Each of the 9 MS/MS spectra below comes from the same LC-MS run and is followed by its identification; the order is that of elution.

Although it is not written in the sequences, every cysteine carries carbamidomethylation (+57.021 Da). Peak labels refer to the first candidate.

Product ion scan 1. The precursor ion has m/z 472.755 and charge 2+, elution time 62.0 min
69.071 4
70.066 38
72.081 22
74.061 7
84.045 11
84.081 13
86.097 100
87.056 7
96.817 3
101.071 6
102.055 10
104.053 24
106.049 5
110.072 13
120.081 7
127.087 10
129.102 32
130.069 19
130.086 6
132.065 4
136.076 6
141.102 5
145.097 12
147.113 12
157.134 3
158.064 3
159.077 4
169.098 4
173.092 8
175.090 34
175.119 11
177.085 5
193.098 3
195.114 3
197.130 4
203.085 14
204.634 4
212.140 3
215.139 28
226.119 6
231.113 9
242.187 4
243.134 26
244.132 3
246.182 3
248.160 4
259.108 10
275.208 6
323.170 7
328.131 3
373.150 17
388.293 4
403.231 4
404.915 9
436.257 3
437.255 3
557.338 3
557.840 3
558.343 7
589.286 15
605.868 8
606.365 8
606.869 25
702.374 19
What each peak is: 175.12 = y1+ | 403.23 = y3+ | 589.29 = y5+ | 702.37 = y6+ | 243.13 = b2+ | 215.14 = a2+ | 84.05 = imm(E-H2O) | 86.10 = imm(L/I) | 102.06 = imm(E)
Hits:
1) IELGEIDR - strong
Share of listed intensity explained: 31%
Backbone bonds with an ion: 4 of 7
Protein match: Enterobactin synthase component F (entF, Q8XBV9)
Precursor neutral mass: 943.495 Da

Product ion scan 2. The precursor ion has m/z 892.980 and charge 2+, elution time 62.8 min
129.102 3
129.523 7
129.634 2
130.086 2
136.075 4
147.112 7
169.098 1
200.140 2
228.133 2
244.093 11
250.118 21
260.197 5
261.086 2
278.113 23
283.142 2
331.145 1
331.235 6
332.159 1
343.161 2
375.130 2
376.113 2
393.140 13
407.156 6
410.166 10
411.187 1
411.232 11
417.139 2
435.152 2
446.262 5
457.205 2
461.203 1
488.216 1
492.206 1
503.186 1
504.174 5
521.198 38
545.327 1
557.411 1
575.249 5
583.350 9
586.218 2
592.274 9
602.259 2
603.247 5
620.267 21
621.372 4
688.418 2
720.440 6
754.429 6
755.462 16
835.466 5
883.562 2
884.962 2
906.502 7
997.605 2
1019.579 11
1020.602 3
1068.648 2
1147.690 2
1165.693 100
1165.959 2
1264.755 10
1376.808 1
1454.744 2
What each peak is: 147.11 = y1+ | 260.20 = y2+ | 331.24 = y3+ | 446.26 = y4+ | 545.33 = y5+ | 755.46 = y7+ | 883.56 = y8+ | 997.61 = y9+ | 1068.65 = y10+ | 1165.69 = y11+ | 583.35 = y11++ | 1264.76 = y12+ | 754.43 = y14++ | 278.11 = b2+ | 393.14 = b3+ | 521.20 = b4+ | 620.27 = b5+ | 1454.74 = b13+ | 129.10 = y1-H2O+ | 130.09 = y1-NH3+ | 1147.69 = y11-H2O+ | 261.09 = b2-NH3+ | 375.13 = b3-H2O+ | 376.11 = b3-NH3+ | 503.19 = b4-H2O+ | 504.17 = b4-NH3+ | 602.26 = b5-H2O+ | 603.25 = b5-NH3+ | 250.12 = a2+ | 592.27 = a5+ | 169.10 = int(PA) | 200.14 = int(QV-CO) | 228.13 = int(QV) | 244.09 = int(DQ) | 283.14 = int(PAN) | 343.16 = int(DQV) | 407.16 = int(YDQ) | 411.23 = int(PANK) | 621.37 = int(PANKPI) | 136.08 = imm(Y)
Hits:
1) NYDQVPANKPIVDAIK - very strong
Share of listed intensity explained: 82%
Backbone bonds with an ion: 13 of 15
Precursor neutral mass: 1783.945 Da

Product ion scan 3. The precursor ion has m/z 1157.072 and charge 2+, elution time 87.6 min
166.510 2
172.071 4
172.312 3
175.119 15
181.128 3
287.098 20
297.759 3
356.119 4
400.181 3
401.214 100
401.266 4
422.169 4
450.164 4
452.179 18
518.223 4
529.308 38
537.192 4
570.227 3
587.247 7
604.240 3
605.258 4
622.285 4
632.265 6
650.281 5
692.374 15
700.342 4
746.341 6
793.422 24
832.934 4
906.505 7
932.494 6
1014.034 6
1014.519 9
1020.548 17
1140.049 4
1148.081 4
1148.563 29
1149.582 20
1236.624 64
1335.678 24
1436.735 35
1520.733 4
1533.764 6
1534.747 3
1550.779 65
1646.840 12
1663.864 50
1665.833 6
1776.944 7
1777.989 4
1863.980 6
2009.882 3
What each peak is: 175.12 = y1+ | 401.21 = y3+ | 529.31 = y4+ | 692.37 = y5+ | 793.42 = y6+ | 906.51 = y7+ | 1020.55 = y8+ | 1149.58 = y9+ | 1236.62 = y10+ | 1335.68 = y11+ | 1436.74 = y12+ | 1550.78 = y13+ | 1663.86 = y14+ | 1776.94 = y15+ | 1863.98 = y16+ | 932.49 = y16++ | 1014.03 = y17++ | 172.07 = b2+ | 287.10 = b3+ | 450.16 = b4+ | 537.19 = b5+ | 650.28 = b6+ | 1520.73 = b14+ | 1533.76 = y13-NH3+ | 1646.84 = y14-NH3+ | 632.27 = b6-H2O+ | 746.34 = b7-NH3+ | 422.17 = a4+ | 622.29 = a6+ | 1148.08 = prec-H2O++ | 1148.56 = prec-NH3++
Hits:
1) GNDYSILNTVSENLTYKPER - very strong
Share of listed intensity explained: 86%
Backbone bonds with an ion: 17 of 19
Protein match: Argininosuccinate synthase (argG, Q8X9M0)
Precursor neutral mass: 2312.129 Da

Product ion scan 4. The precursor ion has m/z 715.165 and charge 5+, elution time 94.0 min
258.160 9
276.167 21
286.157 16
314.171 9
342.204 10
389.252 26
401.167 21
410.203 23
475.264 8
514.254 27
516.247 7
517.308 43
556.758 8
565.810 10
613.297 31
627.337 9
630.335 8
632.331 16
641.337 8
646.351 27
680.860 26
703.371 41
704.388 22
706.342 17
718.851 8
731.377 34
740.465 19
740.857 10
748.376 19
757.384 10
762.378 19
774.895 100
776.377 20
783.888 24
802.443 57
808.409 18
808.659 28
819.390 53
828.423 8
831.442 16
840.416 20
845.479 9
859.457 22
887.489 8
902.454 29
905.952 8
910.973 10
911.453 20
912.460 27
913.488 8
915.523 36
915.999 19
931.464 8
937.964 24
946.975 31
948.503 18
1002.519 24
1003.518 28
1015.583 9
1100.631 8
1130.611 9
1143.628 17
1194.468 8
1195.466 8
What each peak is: 276.17 = y2+ | 389.25 = y3+ | 517.31 = y4+ | 646.35 = y5+ | 887.49 = y7+ | 1002.52 = y8+ | 1130.61 = y9+ | 565.81 = y9++ | 630.34 = y10++ | 680.86 = y11++ | 731.38 = y12++ | 774.90 = y13++ | 831.44 = y14++ | 1003.52 = y17++ | 342.20 = b3+ | 783.89 = b13++ | 258.16 = y2-H2O+ | 718.85 = b12-NH3++ | 911.45 = b15-H2O++ | 946.98 = b16-H2O++
Hits:
1) EVLPPQHNCLHQLWSALSTTEKDQLEQITR - strong
Share of listed intensity explained: 37%
Backbone bonds with an ion: 14 of 29
Protein match: Transcriptional repressor MprA (mprA, P0ACS1)
Precursor neutral mass: 3570.789 Da

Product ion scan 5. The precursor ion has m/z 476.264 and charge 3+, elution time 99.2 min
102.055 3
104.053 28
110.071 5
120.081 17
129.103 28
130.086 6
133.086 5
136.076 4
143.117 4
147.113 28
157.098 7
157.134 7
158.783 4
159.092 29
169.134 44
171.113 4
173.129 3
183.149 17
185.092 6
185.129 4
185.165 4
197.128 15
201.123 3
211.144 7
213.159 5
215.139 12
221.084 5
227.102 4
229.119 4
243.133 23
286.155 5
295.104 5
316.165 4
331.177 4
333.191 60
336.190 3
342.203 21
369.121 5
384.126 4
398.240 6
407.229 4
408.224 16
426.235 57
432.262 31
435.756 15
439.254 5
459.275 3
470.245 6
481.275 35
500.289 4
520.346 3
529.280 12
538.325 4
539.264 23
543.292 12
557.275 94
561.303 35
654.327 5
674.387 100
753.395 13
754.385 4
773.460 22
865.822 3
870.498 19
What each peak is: 147.11 = y1+ | 333.19 = y2+ | 432.26 = y3+ | 561.30 = y4+ | 674.39 = y5+ | 773.46 = y6+ | 435.76 = y7++ | 185.09 = b2+ | 426.24 = b5+ | 557.28 = b6+ | 654.33 = b7+ | 753.40 = b8+ | 129.10 = y1-H2O+ | 130.09 = y1-NH3+ | 316.17 = y2-NH3+ | 543.29 = y4-H2O+ | 408.22 = b5-H2O+ | 539.26 = b6-H2O+ | 157.10 = a2+ | 398.24 = a5+ | 529.28 = a6+ | 157.13 = int(IA-CO) | 169.13 = int(PV-CO) | 183.15 = int(PI-CO) | 185.13 = int(IA) | 185.17 = int(VL-CO) | 197.13 = int(PV) | 201.12 = int(EV-CO) | 211.14 = int(PI) | 213.16 = int(VL) | 215.14 = int(LE-CO) | 229.12 = int(EV) | 243.13 = int(LE) | 286.16 = int(VW) | 342.20 = int(VLE) | 439.25 = int(PVLE) | 470.25 = int(PIAGM) | 538.33 = int(PVLEV) | 102.06 = imm(E) | 104.05 = imm(M) | 159.09 = imm(W)
Hits:
1) SPIAGMPVLEVWK - very strong
Share of listed intensity explained: 84%
Backbone bonds with an ion: 9 of 12
Protein match: NAD(P) transhydrogenase subunit beta (pntB, P0AB69)
Precursor neutral mass: 1425.770 Da

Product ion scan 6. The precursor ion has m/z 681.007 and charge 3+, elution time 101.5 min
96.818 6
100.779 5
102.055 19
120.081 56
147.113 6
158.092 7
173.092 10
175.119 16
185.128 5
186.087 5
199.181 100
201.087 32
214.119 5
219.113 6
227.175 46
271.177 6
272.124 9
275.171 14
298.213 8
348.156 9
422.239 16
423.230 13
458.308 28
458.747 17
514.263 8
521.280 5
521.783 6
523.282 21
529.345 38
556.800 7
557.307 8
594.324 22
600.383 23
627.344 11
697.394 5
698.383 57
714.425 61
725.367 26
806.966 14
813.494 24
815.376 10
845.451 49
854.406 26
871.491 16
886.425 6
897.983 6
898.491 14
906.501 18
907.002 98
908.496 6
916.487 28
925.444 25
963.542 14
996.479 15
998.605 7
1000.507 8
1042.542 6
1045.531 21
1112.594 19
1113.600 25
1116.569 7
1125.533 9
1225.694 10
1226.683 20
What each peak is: 147.11 = y1+ | 275.17 = y3+ | 422.24 = y4+ | 523.28 = y5+ | 594.32 = y6+ | 725.37 = y7+ | 854.41 = y8+ | 925.44 = y9+ | 996.48 = y10+ | 1125.53 = y11+ | 514.26 = b4+ | 627.34 = b5+ | 698.38 = b6+ | 845.45 = b7+ | 423.23 = b7++ | 916.49 = b8+ | 458.75 = b8++ | 1045.53 = b9+ | 1116.57 = b10+ | 272.12 = int(AEA) | 348.16 = int(FAE) | 102.06 = imm(E) | 120.08 = imm(F)
Hits:
1) RIDEIAFAEAAEMATFGAK - very strong
Share of listed intensity explained: 39%
Backbone bonds with an ion: 14 of 18
Protein match: Lysine-sensitive aspartokinase 3 (lysC, P08660)
Precursor neutral mass: 2039.999 Da

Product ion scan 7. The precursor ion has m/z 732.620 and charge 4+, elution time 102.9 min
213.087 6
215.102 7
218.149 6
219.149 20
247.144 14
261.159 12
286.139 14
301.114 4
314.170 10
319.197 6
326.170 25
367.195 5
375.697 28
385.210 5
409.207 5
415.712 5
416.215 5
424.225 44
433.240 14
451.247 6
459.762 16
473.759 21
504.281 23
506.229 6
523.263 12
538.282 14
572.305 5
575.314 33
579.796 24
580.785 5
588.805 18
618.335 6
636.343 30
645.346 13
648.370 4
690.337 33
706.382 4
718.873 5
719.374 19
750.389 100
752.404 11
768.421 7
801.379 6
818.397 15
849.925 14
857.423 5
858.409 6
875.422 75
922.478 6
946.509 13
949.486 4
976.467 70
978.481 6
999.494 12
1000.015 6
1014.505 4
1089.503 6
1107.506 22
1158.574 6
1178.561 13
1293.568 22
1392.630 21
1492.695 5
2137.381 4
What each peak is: 218.15 = y2+ | 319.20 = y3+ | 433.24 = y4+ | 504.28 = y5+ | 575.31 = y6+ | 690.34 = y7+ | 818.40 = y8+ | 875.42 = y9+ | 976.47 = y10+ | 1107.51 = y11+ | 1178.56 = y12+ | 1293.57 = y13+ | 1392.63 = y14+ | 523.26 = b5+ | 636.34 = b6+ | 750.39 = b7+ | 375.70 = b7++ | 424.23 = b8++ | 946.51 = b9+ | 473.76 = b9++ | 538.28 = b10++ | 588.81 = b11++ | 645.35 = b12++ | 718.87 = b13++ | 768.42 = b14++ | 416.22 = y4-NH3+ | 801.38 = y8-NH3+ | 857.42 = y9-H2O+ | 858.41 = y9-NH3+ | 1089.50 = y11-H2O+ | 506.23 = b5-NH3+ | 618.34 = b6-H2O+ | 415.71 = b8-NH3++ | 1158.57 = b11-H2O+ | 579.80 = b11-H2O++ | 215.10 = int(VD) | 219.15 = int(FV-CO) | 247.14 = int(FV) | 261.16 = int(LF) | 286.14 = int(VDA) | 301.11 = int(GQD) | 314.17 = int(VVD) | 326.17 = int(PVE) | 385.21 = int(VVDA)
Hits:
1) QVHASINPVETLFVVDAMTGQDAANTAK - very strong
Share of listed intensity explained: 85%
Backbone bonds with an ion: 22 of 27
Protein match: Signal recognition particle protein (ffh, P0AGD9)
Precursor neutral mass: 2926.451 Da

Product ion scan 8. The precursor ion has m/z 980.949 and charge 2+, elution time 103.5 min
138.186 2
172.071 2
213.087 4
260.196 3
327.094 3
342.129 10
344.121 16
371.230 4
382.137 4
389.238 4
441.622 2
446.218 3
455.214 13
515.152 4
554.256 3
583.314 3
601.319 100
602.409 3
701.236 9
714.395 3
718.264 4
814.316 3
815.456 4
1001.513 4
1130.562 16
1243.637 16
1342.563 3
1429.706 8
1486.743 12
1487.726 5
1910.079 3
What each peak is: 260.20 = y2+ | 389.24 = y3+ | 601.32 = y5+ | 714.40 = y6+ | 815.46 = y7+ | 1001.51 = y9+ | 1130.56 = y10+ | 1243.64 = y11+ | 1429.71 = y12+ | 1486.74 = y13+ | 172.07 = b2+ | 344.12 = b4+ | 718.26 = b7+ | 371.23 = y3-H2O+ | 583.31 = y5-H2O+ | 327.09 = b4-NH3+ | 515.15 = b6-NH3+ | 701.24 = b7-NH3+ | 814.32 = b8-NH3+ | 1342.56 = b13-H2O+ | 213.09 = int(PD) | 342.13 = int(PDE) | 455.21 = int(IPDE)
Hits:
1) NGGDMGWLEDATIPDELK - very strong
Share of listed intensity explained: 91%
Backbone bonds with an ion: 12 of 17
Protein match: Periplasmic chaperone PpiD (ppiD, P0ADY1)
Precursor neutral mass: 1959.883 Da

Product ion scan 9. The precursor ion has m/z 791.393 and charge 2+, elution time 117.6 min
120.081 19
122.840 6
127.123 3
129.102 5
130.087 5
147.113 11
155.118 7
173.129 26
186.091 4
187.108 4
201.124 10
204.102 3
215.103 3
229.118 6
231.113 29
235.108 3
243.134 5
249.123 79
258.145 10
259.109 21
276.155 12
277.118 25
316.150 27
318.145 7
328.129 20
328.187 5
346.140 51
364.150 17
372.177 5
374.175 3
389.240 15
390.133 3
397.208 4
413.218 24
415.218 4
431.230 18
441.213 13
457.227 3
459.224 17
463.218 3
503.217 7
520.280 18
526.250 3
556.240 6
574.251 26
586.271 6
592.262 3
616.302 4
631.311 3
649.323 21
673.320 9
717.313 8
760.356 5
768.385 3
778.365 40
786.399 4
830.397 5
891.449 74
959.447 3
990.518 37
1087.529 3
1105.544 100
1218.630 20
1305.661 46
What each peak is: 147.11 = y1+ | 276.16 = y2+ | 389.24 = y3+ | 520.28 = y4+ | 649.32 = y5+ | 778.37 = y6+ | 891.45 = y7+ | 990.52 = y8+ | 1105.54 = y9+ | 1218.63 = y10+ | 1305.66 = y11+ | 277.12 = b2+ | 364.15 = b3+ | 592.26 = b5+ | 129.10 = y1-H2O+ | 130.09 = y1-NH3+ | 258.15 = y2-H2O+ | 631.31 = y5-H2O+ | 760.36 = y6-H2O+ | 1087.53 = y9-H2O+ | 259.11 = b2-H2O+ | 346.14 = b3-H2O+ | 459.22 = b4-H2O+ | 574.25 = b5-H2O+ | 673.32 = b6-H2O+ | 786.40 = b7-H2O+ | 249.12 = a2+ | 173.13 = int(SI-CO) | 187.11 = int(DV-CO) | 201.12 = int(SI) | 215.10 = int(DV) | 229.12 = int(ID) | 235.11 = int(FS) | 243.13 = int(LE) | 316.15 = int(SID) | 328.19 = int(IDV) | 372.18 = int(LEE) | 374.18 = int(EML) | 390.13 = int(EEM) | 415.22 = int(SIDV) | 457.23 = int(DVLE) | 463.22 = int(FSID) | 503.22 = int(LEEM) | 120.08 = imm(F)
Hits:
1) EFSIDVLEEMLEK - very strong
Share of listed intensity explained: 82%
Backbone bonds with an ion: 11 of 12
Protein match: DNA-binding protein StpA (stpA, P0ACG2)
Precursor neutral mass: 1580.771 Da

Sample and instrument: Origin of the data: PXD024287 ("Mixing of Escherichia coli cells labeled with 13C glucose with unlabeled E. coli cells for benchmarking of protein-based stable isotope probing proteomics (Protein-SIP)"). Organism: Escherichia coli. Benchmark for protein-based stable isotope probing (Protein-SIP) algorithms. Escherichia coli was grown to near-complete labeling on M9 glucose in which 1% or 10% of the glucose was single-carbon (13C2) or fully labeled (13C1-6) 13C glucose, in triplicate cultures. Labeled cells were then mixed with unlabeled cells at fixed ratios (50% to 99% unlabeled) to test quantification of partial labeling. Proteins were subjected to digestion with trypsin. MS instrument: Q Exactive Plus | fragmentation: HCD.